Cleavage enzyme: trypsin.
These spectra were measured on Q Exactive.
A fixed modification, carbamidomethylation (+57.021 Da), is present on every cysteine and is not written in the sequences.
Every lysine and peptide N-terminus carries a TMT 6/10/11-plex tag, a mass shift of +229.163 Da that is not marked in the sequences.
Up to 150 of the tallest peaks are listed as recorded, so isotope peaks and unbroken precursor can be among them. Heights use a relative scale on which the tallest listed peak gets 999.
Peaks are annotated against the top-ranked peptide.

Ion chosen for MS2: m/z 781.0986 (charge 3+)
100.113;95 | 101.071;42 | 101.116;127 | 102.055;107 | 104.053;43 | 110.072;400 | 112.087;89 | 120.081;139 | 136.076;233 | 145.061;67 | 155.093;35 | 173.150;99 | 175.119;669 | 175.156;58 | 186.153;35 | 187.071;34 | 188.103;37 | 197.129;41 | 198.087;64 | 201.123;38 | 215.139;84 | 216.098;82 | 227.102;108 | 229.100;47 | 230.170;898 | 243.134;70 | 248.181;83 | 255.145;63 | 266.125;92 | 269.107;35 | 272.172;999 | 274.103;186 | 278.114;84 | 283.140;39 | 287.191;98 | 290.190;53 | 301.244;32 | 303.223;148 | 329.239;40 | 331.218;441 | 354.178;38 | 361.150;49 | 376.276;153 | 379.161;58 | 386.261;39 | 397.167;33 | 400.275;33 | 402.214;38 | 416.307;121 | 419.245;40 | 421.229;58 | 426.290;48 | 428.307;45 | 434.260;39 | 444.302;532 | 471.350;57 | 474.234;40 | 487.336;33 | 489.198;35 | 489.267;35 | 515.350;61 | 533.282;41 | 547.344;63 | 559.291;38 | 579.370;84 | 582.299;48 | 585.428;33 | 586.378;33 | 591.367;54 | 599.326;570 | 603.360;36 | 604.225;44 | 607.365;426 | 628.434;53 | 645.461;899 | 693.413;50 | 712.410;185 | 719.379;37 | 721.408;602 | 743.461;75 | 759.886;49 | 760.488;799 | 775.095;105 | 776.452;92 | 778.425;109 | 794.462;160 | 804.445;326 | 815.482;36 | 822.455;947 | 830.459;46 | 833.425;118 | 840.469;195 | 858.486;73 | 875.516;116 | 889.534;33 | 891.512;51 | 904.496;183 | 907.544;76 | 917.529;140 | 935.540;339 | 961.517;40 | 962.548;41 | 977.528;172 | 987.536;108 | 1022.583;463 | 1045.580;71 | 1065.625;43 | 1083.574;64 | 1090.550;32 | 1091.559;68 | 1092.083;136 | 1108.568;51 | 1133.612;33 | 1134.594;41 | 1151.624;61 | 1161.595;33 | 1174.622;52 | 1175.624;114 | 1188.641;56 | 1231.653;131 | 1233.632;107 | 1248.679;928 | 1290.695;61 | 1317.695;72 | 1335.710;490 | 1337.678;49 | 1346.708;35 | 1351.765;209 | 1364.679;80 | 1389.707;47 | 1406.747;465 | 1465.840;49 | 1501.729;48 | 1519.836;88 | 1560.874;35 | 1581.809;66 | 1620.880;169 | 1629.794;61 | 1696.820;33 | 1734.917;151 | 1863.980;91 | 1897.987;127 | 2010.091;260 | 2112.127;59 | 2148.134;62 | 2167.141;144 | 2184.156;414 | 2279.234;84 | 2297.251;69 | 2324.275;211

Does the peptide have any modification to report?
No, nothing to report.

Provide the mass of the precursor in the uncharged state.
It comes to 2340.274 Da, via (m/z − 1.00728) × 3.

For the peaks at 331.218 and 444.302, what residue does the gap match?
A difference of 113.084 is observed; it matches leucine or isoleucine (L/I), residue mass 113.084.

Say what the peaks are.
[(175.119, "y(1) +R"), (645.461, "y(3) +LK"), (760.488, "y(4) +D"), (875.516, "y(5) +D"), (1022.583, "y(6) +F"), (1151.624, "y(7) +E"), (1248.679, "y(8) +P"), (1335.710, "y(9) +S"), (1406.747, "y(10) +A"), (1519.836, "y(11) +L"), (1620.880, "y(12) +T"), (1734.917, "y(13) +N"), (1897.987, "y(14) +Y"), (331.218, "b(1) +T"), (444.302, "b(2) +L"), (607.365, "b(3) +Y"), (721.408, "b(4) +N"), (822.455, "b(5) +T"), (935.540, "b(6) +L"), (1581.809, "b(12)"), (1696.820, "b(13) +D"), (515.350, "y(2)-NH3"), (628.434, "y(3)-NH3"), (743.461, "y(4)-NH3"), (858.486, "y(5)-NH3"), (1133.612, "y(7)-H2O"), (1134.594, "y(7)-NH3"), (1231.653, "y(8)-NH3"), (1317.695, "y(9)-H2O"), (426.290, "b(2)-H2O"), (804.445, "b(5)-H2O"), (917.529, "b(6)-H2O"), (303.223, "a(1)"), (416.307, "a(2)"), (579.370, "a(3)"), (693.413, "a(4)"), (794.462, "a(5)"), (907.544, "a(6)"), (775.095, "precursor-H2O+++"), (188.103, "internal-NT-CO"), (197.129, "internal-TL-H2O"), (198.087, "internal-NT-H2O"), (215.139, "internal-TL"), (216.098, "internal-NT"), (227.102, "internal-PE"), (278.114, "internal-YN"), (361.150, "internal-YNT-H2O"), (379.161, "internal-YNT"), (471.350, "internal-LK"), (489.198, "internal-PEFD"), (586.378, "internal-DLK"), (604.225, "internal-PEFDD"), (102.055, "imm. E"), (112.087, "imm. R-NH3"), (120.081, "imm. F"), (136.076, "imm. Y"), (230.170, "tag ion")]

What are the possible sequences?
TLYNTLASPEFDDLKR
Confidence: secure
Lower-ranked matches: none found

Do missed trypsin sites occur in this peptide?
Missed sites: 1, after K15.

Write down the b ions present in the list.
b1, b2, b3, b4, b5, b6, b12 and b13.

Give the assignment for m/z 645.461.
The peak at m/z 645.461 is y(3): the last 3 residues (LKR), charge 1+.

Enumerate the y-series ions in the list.
y1, y3, y4, y5, y6, y7, y8, y9, y10, y11, y12, y13 and y14.